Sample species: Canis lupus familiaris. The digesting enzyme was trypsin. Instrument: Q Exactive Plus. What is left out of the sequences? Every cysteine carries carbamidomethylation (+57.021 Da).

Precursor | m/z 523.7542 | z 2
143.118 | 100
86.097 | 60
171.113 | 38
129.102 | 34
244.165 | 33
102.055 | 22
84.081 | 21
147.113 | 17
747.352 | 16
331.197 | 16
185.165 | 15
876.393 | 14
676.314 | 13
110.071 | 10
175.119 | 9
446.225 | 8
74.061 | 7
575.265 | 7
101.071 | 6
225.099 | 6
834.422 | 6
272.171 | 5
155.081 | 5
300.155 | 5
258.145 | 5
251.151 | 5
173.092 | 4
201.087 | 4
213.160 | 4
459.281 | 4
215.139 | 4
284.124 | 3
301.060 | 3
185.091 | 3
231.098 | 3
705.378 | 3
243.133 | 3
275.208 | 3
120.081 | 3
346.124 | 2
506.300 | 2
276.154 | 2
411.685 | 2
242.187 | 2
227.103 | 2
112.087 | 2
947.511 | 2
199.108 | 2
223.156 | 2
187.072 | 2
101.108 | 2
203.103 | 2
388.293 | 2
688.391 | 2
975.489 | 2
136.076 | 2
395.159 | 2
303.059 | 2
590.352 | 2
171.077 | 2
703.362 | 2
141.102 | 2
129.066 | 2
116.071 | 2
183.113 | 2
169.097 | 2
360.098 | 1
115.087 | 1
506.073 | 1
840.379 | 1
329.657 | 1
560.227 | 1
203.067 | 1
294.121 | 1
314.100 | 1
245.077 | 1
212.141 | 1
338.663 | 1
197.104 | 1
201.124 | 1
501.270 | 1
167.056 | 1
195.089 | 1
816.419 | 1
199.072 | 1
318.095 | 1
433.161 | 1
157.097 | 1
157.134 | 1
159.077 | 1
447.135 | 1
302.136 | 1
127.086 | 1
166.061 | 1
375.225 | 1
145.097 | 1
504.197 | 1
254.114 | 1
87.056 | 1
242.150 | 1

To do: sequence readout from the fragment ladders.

The precursor sits at m/z 523.7542 with charge 2+, so the neutral mass is 1045.494 Da.

y ions read from the C-terminal end; the starting point is water plus a proton (19.018):
y1 147.113: +128.095 = K
y2 244.165: +97.052 = P
y3 331.197: +87.032 = S
y4 446.225: +115.028 = D
y5 575.265: +129.040 = E
y6 676.314: +101.049 = T
y7 747.352: +71.038 = A
y8 876.393: +129.041 = E
Last y ion to MH+: 170.11 = a gap that could be A + V, or G + L/I

The b ions, taken from the N-terminus, build up from a proton (1.007):
b2 171.113: +170.106 = a gap that could be A + V, or G + L/I
b3 300.155: +129.042 = E

What the steps support is (170.106 Da)EATEDSPK; they leave the rest open.

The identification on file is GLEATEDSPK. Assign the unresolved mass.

The gap of 170.106 is GL, calculated 170.106.
Whole peptide: calculated 1045.493 Da, measured 1045.494.

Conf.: 99%
Labelled peaks: [(74.061, "immonium T"), (84.081, "immonium K-NH3"), (86.097, "immonium L/I"), (101.108, "immonium K"), (102.055, "immonium E"), (129.102, "y1-H2O"), (143.118, "a2"), (145.097, "int. AT-CO"), (147.113, "y1"), (155.081, "int. AT-H2O"), (157.097, "int. SP-CO"), (171.113, "b2"), (173.092, "int. AT"), (185.091, "int. SP"), (201.087, "int. EA"), (203.067, "int. DS"), (203.103, "int. TE-CO"), (215.139, "int. LE-CO"), (231.098, "int. TE"), (243.133, "int. LE"), (244.165, "y2"), (245.077, "int. ED"), (284.124, "int. EAT-H2O"), (300.155, "b3"), (302.136, "int. EAT"), (329.657, "y6-H2O++"), (331.197, "y3"), (338.663, "y6++"), (346.124, "int. TED"), (446.225, "y4"), (575.265, "y5"), (676.314, "y6"), (747.352, "y7"), (876.393, "y8")]